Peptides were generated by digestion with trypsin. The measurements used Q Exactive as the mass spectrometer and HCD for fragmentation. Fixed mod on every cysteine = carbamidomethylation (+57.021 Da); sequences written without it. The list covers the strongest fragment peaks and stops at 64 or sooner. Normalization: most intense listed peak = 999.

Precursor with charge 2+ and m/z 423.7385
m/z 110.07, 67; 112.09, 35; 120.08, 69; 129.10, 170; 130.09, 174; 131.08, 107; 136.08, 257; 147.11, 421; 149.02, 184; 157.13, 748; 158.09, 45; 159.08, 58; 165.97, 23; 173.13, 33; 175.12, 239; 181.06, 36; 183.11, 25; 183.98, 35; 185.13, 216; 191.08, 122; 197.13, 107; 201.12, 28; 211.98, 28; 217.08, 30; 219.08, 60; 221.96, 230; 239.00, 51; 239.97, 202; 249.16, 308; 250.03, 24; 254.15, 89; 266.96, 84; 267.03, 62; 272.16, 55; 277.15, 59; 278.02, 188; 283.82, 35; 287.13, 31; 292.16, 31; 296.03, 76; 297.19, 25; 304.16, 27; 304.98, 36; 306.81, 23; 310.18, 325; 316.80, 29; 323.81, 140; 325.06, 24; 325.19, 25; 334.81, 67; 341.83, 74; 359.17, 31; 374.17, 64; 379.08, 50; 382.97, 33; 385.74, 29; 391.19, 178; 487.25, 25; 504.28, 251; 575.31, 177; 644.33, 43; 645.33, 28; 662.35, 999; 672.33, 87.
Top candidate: ALSALSER [confident]
PTMs: none
Monoisotopic mass: 845.4607 Da
Mass error: +2.1 ppm
Bond coverage: 6 of 7
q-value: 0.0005
Precursor neutral mass: 845.462 Da
Order not fixed by the main ion series: A1-L2
Fragment assignments:
m/z 110.07, 67 = unassigned; 112.09, 35 = imm(R-NH3); 120.08, 69 = unassigned; 129.10, 170 = unassigned; 130.09, 174 = unassigned; 131.08, 107 = internal SA-CO; 136.08, 257 = unassigned; 147.11, 421 = unassigned; 149.02, 184 = unassigned; 157.13, 748 = a2; 158.09, 45 = y1-NH3; 159.08, 58 = internal SA; 165.97, 23 = unassigned; 173.13, 33 = internal LS-CO; 175.12, 239 = y1; 181.06, 36 = unassigned; 183.11, 25 = internal LS-H2O; 183.98, 35 = unassigned; 185.13, 216 = b2; 191.08, 122 = unassigned; 197.13, 107 = unassigned; 201.12, 28 = internal LS; 211.98, 28 = unassigned; 217.08, 30 = internal SE; 219.08, 60 = unassigned; 221.96, 230 = unassigned; 239.00, 51 = unassigned; 239.97, 202 = unassigned; 249.16, 308 = unassigned; 250.03, 24 = unassigned; 254.15, 89 = b3-H2O; 266.96, 84 = unassigned; 267.03, 62 = unassigned; 272.16, 55 = b3; 277.15, 59 = unassigned; 278.02, 188 = unassigned; 283.82, 35 = unassigned; 287.13, 31 = y2-NH3; 292.16, 31 = unassigned; 296.03, 76 = unassigned; 297.19, 25 = unassigned; 304.16, 27 = y2; 304.98, 36 = unassigned; 306.81, 23 = unassigned; 310.18, 325 = unassigned; 316.80, 29 = unassigned; 323.81, 140 = unassigned; 325.06, 24 = unassigned; 325.19, 25 = b4-H2O; 334.81, 67 = unassigned; 341.83, 74 = unassigned; 359.17, 31 = unassigned; 374.17, 64 = y3-NH3; 379.08, 50 = unassigned; 382.97, 33 = unassigned; 385.74, 29 = unassigned; 391.19, 178 = y3; 487.25, 25 = y4-NH3; 504.28, 251 = y4; 575.31, 177 = y5; 644.33, 43 = y6-H2O; 645.33, 28 = unassigned; 662.35, 999 = y6; 672.33, 87 = unassigned.